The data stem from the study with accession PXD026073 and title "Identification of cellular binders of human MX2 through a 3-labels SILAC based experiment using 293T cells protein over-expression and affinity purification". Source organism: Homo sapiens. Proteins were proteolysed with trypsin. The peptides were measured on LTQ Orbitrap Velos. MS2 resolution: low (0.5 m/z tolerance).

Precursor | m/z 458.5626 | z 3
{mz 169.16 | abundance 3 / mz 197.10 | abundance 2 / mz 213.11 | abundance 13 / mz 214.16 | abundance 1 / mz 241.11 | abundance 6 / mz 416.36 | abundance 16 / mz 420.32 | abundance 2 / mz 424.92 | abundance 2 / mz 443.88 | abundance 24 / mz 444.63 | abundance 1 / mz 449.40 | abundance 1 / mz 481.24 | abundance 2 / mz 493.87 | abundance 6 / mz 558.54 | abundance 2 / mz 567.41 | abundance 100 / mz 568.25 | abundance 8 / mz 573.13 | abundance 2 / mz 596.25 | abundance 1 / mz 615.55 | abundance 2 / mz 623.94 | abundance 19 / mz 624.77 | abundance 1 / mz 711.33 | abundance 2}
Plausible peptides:
1. [+26.0157]-TIFFKDDGNYK (likely, 80%)
Measured neutral mass: 1372.666 Da
Annotated peaks:
mz,ion
213.11,a2
241.11,b2
416.36,y10+++
493.87,y8++
567.41,y9++
596.25,y5
623.94,y10++
711.33,y6